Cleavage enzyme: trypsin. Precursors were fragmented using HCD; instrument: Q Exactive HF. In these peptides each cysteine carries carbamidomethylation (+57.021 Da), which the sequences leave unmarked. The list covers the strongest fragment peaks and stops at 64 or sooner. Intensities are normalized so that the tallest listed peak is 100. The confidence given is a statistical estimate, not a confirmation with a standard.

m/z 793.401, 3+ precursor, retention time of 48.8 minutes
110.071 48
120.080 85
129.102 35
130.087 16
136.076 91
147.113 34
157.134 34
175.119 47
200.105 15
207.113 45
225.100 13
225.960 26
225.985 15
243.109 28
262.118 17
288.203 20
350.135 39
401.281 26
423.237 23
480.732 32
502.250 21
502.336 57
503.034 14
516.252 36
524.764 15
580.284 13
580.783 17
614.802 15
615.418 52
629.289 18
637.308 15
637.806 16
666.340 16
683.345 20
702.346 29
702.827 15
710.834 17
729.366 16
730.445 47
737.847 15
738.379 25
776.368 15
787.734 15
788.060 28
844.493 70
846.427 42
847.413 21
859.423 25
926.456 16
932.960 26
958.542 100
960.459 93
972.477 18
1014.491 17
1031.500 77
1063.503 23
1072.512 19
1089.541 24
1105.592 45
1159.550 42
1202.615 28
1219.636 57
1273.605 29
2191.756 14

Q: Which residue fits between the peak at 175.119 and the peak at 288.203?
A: The observed gap, 113.084, agrees with the residue mass of leucine or isoleucine (L/I), 113.084.

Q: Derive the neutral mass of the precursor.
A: Taking the proton mass 1.00728 off the m/z and then multiplying by 3 gives 2377.181 Da.

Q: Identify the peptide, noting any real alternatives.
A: AITHPYYNAQNFNNDITLLR
Probability correct: 99%

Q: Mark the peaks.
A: 110.071 is imm H, 120.080 is imm F, 136.076 is imm Y, 157.134 is a2, 175.119 is y1, 200.105 is internal AQ, 243.109 is internal QN, 262.118 is internal NF, 288.203 is y2, 401.281 is y3, 423.237 is b4, 480.732 is b8^2, 502.336 is y4, 516.252 is b9^2, 580.284 is b10^2, 580.783 is b10^2 13C, 615.418 is y5, 637.308 is b11^2, 637.806 is b11^2 13C, 683.345 is b6, 710.834 is b12^2, 730.445 is y6, 787.734 is parent-NH3^3, 844.493 is y7, 846.427 is b7, 958.542 is y8, 960.459 is b8, 1031.500 is b9, 1105.592 is y9, 1159.550 is b10, 1202.615 is y10-NH3, 1219.636 is y10, 1273.605 is b11